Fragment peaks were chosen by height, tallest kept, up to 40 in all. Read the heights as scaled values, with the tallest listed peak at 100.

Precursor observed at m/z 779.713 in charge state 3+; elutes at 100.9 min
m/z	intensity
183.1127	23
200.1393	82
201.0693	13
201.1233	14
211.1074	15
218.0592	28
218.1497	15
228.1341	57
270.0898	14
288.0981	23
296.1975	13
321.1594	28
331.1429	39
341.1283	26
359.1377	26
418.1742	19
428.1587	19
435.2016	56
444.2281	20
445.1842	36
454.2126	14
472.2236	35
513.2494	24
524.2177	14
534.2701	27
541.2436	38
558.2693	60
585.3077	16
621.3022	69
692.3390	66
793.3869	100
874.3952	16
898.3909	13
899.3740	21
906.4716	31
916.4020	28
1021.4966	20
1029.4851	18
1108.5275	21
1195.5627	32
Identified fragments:
m/z 793.3869: y8
m/z 200.1393: a2
m/z 621.3022: y6
m/z 692.3390: y7
m/z 558.2693: b5
m/z 228.1341: b2
m/z 435.2016: y4
m/z 331.1429: b3
m/z 541.2436: b5-NH3
m/z 445.1842: b4
m/z 472.2236: internal PCSAL
m/z 1195.5627: y12
m/z 906.4716: y9
m/z 916.4020: b9
m/z 321.1594: y3
m/z 218.0592: internal CN
m/z 534.2701: y5
m/z 359.1377: internal PCSA
m/z 1108.5275: y11
m/z 899.3740: b9-NH3
m/z 444.2281: internal LCNI
m/z 1021.4966: y10
m/z 418.1742: y4-NH3
m/z 428.1587: b4-NH3
m/z 1029.4851: b10
m/z 585.3077: internal PCSALL
m/z 211.1074: b2-NH3
m/z 218.1497: y2
m/z 201.1233: y2-NH3
m/z 898.3909: b9-H2O
m/z 201.0693: internal PC
Proposed peptide: NLCNIPCSALLSSDITASVNCAK (confident)
Elemental formula: C96H165N27O34S3; Monoisotopic mass: 2336.1174 Da; Explained intensity: 86%; Bonds covered: 17 of 22; Species: Gallus gallus; Observed mass: 2336.117 Da; Order taken from the database: N1-L2, P6-A9, A22-K23

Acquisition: Species of origin: Priestia megaterium NBRC 15308 = ATCC 14581. Recorded for this sample: strain: NBRC 15308 (ATCC 14581). The proteins underwent trypsin digestion. Run on Q Exactive.